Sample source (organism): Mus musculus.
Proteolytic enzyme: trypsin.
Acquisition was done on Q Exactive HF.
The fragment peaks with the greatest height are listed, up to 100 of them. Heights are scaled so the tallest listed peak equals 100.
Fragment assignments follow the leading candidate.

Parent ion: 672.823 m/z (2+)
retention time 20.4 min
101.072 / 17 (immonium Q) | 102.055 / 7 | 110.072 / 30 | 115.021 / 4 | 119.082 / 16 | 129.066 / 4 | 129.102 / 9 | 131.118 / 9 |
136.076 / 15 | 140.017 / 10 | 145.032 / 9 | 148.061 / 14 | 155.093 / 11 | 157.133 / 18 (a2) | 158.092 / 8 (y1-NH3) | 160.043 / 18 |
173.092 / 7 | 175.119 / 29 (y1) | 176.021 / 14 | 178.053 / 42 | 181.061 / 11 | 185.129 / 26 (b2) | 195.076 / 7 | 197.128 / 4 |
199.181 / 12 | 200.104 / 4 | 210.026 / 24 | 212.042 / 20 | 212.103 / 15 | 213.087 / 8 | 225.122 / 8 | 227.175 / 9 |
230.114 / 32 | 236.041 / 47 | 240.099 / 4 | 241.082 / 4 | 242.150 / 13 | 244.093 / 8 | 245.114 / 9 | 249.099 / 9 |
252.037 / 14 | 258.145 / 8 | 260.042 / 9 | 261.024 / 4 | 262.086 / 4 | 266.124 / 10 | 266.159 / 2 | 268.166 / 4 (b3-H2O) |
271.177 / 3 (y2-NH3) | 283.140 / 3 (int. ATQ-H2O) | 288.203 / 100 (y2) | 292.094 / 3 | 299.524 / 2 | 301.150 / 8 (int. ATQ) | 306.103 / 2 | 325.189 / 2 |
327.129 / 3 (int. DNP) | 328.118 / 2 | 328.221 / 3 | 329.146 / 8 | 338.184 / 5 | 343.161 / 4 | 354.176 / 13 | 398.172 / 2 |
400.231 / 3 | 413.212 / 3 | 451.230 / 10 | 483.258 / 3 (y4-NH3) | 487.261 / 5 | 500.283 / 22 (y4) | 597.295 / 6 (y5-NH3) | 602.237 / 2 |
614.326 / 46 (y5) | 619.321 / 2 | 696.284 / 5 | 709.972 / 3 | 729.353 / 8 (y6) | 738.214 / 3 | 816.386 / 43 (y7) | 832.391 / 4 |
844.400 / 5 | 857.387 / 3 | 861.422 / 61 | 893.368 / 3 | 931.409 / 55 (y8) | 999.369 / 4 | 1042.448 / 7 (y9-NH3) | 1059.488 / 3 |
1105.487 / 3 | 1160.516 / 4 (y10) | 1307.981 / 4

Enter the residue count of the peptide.
12 residues.

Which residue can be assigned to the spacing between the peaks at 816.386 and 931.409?
For a gap of 115.023, the match is aspartate (D), with residue mass 115.027.

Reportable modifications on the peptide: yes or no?
The answer is no.

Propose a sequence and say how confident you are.
LATQDSDNPDLR
Confidence in the match: 99%

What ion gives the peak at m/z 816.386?
You are looking at y7 at m/z 816.386, which corresponds to the last 7 residues (SDNPDLR), charge 1+.